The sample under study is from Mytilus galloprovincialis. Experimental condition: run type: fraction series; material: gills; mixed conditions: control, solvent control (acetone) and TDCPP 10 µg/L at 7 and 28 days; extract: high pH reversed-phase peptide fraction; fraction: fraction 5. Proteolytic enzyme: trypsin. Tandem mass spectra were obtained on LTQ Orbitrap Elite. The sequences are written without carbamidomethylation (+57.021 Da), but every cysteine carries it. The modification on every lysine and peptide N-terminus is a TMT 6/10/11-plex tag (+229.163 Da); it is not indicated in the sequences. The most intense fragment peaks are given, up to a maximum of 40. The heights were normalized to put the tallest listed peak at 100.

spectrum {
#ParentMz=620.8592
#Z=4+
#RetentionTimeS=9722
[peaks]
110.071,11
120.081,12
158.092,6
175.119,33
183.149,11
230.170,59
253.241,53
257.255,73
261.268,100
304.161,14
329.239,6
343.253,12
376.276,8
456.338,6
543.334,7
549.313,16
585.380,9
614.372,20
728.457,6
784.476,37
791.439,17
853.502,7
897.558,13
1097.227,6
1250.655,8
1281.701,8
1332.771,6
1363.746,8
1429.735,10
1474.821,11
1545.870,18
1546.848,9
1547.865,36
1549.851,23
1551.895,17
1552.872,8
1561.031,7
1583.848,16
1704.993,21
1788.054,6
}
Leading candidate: VVDALGIPIDGKGPLGTDER (probable)
Modified residues: only the fixed ones
Elemental formula: C104[13C]8H188N26[15N]2O34
Precursor error: +1.0 ppm
Explained intensity: 28%
Backbone bonds with an ion: 7 of 19
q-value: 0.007
Source protein: ATP synthase subunit alpha (MGAL_10B056553, A0A8B6CRC1)
Residues: 148-167
Species: Mytilus galloprovincialis
Order not shown by the fragments: V2-D3, L5-G6, P8-D18
Labelled peaks:
y1-NH3 158.092
y1 175.119
tag ion 230.170
y2 304.161
b1 329.239
b3 543.334
b4 614.372
b6 784.476
b7 897.558
y13 1583.848